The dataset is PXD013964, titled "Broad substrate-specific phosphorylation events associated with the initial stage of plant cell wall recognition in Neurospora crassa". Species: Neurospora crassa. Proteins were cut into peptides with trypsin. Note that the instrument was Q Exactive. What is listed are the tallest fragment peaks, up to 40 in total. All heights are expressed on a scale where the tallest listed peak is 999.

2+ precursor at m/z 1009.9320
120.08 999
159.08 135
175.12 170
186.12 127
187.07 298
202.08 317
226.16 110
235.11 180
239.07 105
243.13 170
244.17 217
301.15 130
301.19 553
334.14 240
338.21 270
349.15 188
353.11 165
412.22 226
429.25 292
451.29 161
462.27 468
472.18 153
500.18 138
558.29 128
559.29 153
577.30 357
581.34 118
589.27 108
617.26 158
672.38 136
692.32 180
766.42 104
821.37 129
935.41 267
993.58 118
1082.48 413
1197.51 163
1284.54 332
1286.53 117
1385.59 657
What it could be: {"GEFSNVTSDFNEDDSTRV": "99%"}
Mods: none; Chemical formula: C83H123N23O36; Explained intensity: 59%; Backbone bonds with an ion: 11 of 17; Source protein: Proteasome subunit beta (pcb-5, Q7SD84); Position in protein: 274-291; Protein's organism: Neurospora crassa; Stretches of unproven order: G1-E2, S4-V6, S15-V18
Identified fragments:
* 120.08 = immonium F
* 159.08 = a2
* 187.07 = b2
* 202.08 = internal-SN
* 235.11 = internal-FS
* 301.15 = internal-SNV
* 334.14 = b3
* 349.15 = internal-FSN
* 462.27 = y4
* 577.30 = y5
* 617.26 = b6-NH3
* 692.32 = y6
* 821.37 = y7
* 935.41 = y8
* 1082.48 = y9
* 1197.51 = y10
* 1284.54 = y11
* 1385.59 = y12